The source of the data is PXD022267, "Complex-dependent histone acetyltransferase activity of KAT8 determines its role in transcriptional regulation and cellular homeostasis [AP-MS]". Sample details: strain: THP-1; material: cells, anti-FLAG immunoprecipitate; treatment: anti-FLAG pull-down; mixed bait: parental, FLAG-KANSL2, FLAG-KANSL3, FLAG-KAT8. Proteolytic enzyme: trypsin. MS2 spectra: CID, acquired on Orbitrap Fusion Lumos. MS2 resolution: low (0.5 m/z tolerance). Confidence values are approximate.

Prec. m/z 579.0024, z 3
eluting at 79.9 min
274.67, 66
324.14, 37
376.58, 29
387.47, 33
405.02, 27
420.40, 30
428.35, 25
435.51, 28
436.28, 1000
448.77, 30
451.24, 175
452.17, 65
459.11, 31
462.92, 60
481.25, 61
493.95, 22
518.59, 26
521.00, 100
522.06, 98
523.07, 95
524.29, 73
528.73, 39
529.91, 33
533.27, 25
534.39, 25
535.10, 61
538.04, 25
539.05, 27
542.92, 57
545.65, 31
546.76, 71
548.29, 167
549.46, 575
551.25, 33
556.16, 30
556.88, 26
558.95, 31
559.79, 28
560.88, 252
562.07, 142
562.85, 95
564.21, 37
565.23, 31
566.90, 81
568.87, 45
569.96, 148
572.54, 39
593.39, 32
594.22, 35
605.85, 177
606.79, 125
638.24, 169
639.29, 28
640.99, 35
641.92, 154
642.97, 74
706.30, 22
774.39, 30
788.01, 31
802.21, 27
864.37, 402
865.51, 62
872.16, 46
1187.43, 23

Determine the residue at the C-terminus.
Residue: lysine (K).

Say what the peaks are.
451.24 y1
548.29 y2
774.39 y4
436.28 y5^2
549.46 y7^2
605.85 y8^2
638.24 b3
864.37 b5
481.25 b6^2
1187.43 b8
521.00 b7-18^2
452.17 y1 isotope
639.29 b3 isotope
865.51 b5 isotope

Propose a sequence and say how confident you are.
[TMTpro]-YGIPEPPEPK[TMTpro]
Confidence in the match: 99%

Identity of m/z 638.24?
The m/z 638.24 peak is b3, meaning the first 3 residues (YGI), charge 1+.

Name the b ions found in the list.
b3, b5, b6 and b8.